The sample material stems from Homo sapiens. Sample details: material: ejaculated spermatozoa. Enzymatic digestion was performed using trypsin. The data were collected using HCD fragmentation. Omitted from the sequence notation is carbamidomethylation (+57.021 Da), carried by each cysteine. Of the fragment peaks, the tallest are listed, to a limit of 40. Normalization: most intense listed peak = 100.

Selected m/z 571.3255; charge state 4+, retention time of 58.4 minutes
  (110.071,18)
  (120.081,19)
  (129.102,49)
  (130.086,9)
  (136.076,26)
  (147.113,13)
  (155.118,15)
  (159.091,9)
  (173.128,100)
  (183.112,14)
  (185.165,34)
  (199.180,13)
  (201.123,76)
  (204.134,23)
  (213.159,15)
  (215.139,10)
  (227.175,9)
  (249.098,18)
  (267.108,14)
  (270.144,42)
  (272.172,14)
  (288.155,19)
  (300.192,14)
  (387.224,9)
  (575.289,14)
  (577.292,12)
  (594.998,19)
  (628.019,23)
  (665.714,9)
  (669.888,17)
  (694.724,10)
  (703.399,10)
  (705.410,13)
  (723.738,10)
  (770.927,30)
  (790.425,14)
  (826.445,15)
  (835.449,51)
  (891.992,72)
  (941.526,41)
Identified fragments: 147.113 y1; 204.134 y2; 703.399 y6; 669.888 y11^2; 705.410 y12^2; 770.927 y13^2; 835.449 y14^2; 891.992 y15^2; 594.998 y15^3; 941.526 y16^2; 628.019 y16^3; 665.714 y17^3; 694.724 y18^3; 723.738 y19^3; 201.123 b2; 288.155 b3; 129.102 y1-H2O; 130.086 y1-NH3; 826.445 y14-H2O^2; 183.112 b2-H2O; 270.144 b3-H2O; 173.128 a2; 185.165 internal LV-CO; 213.159 internal LV; 300.192 internal SLV; 387.224 internal SSLV; 110.071 Imm-H
Proposed sequence: LSSLVIQ(+0.98)MAHKEIKEKLEGK
Confidence: confident
Other possibilities: none close
Mods: deamidation on Q7
Precursor mass error: +0.6 ppm
Cleavages seen: 12 of 19
Precursor neutral mass: 2281.273 Da
Order taken from the database: H10-K14, E15-E18